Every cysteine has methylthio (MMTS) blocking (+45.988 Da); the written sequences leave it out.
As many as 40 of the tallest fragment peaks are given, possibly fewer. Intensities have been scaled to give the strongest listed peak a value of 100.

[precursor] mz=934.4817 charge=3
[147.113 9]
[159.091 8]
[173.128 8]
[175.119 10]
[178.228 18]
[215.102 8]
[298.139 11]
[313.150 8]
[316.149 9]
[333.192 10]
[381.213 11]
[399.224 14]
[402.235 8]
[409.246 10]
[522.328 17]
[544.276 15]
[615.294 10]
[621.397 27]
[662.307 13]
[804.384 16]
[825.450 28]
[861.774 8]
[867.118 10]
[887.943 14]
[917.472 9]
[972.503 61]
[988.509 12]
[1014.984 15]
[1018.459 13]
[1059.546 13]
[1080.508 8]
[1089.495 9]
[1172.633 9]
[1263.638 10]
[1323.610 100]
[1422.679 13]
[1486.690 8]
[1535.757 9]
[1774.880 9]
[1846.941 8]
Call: GIIDLTNMPPTILVPHAGGTSTPPMDR (confidence 90%)
Modified residues: none | Formula: C122H201N33O38S2 | Calculated monoisotopic mass: 2800.4252 Da | Matched intensity: 54% | Cleavages seen: 10 of 26 | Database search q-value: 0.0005 | Protein's organism: Mus musculus | Measured neutral mass: 2800.423 Da
Peak identities:
[147.113 9] "n/a"
[159.091 8] "n/a"
[173.128 8] "n/a"
[175.119 10] "y1"
[178.228 18] "n/a"
[215.102 8] "n/a"
[298.139 11] "n/a"
[313.150 8] "n/a"
[316.149 9] "n/a"
[333.192 10] "n/a"
[381.213 11] "b4-H2O"
[399.224 14] "b4"
[402.235 8] "n/a"
[409.246 10] "internal PPTI"
[522.328 17] "internal PPTIL"
[544.276 15] "n/a"
[615.294 10] "y5"
[621.397 27] "internal PPTILV"
[662.307 13] "y13++"
[804.384 16] "n/a"
[825.450 28] "n/a"
[861.774 8] "n/a"
[867.118 10] "n/a"
[887.943 14] "n/a"
[917.472 9] "n/a"
[972.503 61] "y19++"
[988.509 12] "n/a"
[1014.984 15] "n/a"
[1018.459 13] "y10"
[1059.546 13] "n/a"
[1080.508 8] "n/a"
[1089.495 9] "y11"
[1172.633 9] "n/a"
[1263.638 10] "n/a"
[1323.610 100] "y13"
[1422.679 13] "y14"
[1486.690 8] "n/a"
[1535.757 9] "y15"
[1774.880 9] "n/a"
[1846.941 8] "y18"

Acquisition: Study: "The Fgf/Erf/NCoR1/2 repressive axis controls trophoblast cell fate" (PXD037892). The biological source of the sample is Mus musculus. Anti-FLAG M2 co-immunoprecipitation from nuclear extracts of Tbl1x-3xFlag trophoblast stem cells; on-bead trypsin/LysC digestion; nano RSLC coupled to Orbitrap Fusion Lumos or Q Exactive HF. Sample conditions: strain: TSGFP trophoblast stem cell line; material: trophoblast stem cells; genotype: Tbl1x-3xFlag overexpression; treatment: PD0325901; dose: 3 µM; extract: anti-FLAG co-immunoprecipitation of nuclear extract, on-bead digest; method: Orbitrap Fusion Lumos. For digestion, trypsin was used. Frag. method: HCD.